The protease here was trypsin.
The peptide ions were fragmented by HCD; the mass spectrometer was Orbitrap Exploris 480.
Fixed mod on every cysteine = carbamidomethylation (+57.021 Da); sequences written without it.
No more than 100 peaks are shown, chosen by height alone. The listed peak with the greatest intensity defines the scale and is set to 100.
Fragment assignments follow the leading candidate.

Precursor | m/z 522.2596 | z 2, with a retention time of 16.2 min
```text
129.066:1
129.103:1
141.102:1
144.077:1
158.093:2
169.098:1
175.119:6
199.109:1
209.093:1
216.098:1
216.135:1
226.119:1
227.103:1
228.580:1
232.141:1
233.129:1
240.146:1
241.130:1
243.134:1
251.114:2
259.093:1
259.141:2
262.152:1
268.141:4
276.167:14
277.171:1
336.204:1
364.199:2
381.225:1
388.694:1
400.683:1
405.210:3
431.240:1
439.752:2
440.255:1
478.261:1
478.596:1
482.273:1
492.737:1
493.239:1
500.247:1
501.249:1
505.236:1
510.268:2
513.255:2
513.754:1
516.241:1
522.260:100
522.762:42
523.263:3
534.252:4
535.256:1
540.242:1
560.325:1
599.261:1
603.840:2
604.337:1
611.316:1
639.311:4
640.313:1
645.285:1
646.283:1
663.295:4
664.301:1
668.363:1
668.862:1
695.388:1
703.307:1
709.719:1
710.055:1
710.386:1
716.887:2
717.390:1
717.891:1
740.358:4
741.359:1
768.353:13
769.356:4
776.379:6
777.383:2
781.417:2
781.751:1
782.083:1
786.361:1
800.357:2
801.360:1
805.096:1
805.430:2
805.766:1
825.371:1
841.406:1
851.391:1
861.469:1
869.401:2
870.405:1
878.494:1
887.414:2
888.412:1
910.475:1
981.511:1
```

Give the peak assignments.
175.12 -> y1 | 276.17 -> y2 | 405.21 -> y3 | 534.25 -> y4 | 663.30 -> y5 | 776.38 -> y6 | 388.69 -> y6^2 | 268.14 -> b2 | 381.23 -> b3 | 510.27 -> b4 | 639.31 -> b5 | 768.35 -> b6 | 869.40 -> b7 | 158.09 -> y1-NH3 | 259.14 -> y2-NH3 | 516.24 -> y4-H2O | 645.29 -> y5-H2O | 251.11 -> b2-NH3 | 364.20 -> b3-NH3 | 493.24 -> b4-NH3 | 851.39 -> b7-H2O | 240.15 -> a2 | 482.27 -> a4 | 611.32 -> a5 | 740.36 -> a6 | 841.41 -> a7 | 513.26 -> precursor-H2O^2 | 522.26 -> precursor^2 | 243.13 -> int(LE) | 259.09 -> int(EE) | 277.17 -> y2+i | 513.75 -> precursor-H2O^2+i | 522.76 -> precursor^2+i | 523.26 -> precursor^2+2i | 535.26 -> y4+i | 640.31 -> b5+i | 646.28 -> y5-H2O+i | 664.30 -> y5+i | 741.36 -> a6+i | 769.36 -> b6+i | 777.38 -> y6+i | 870.41 -> b7+i

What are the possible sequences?
(-17.03)-QRLEEETR
Posterior probability: 0.99

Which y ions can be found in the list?
y1, y2, y3, y4, y5 and y6.

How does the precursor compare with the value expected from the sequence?
The computed m/z is 522.2594; the error is therefore +0.3 ppm.

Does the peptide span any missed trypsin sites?
1: after R2.

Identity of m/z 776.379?
m/z 776.379 = y6; the last 6 residues (LEEETR), charge 1+.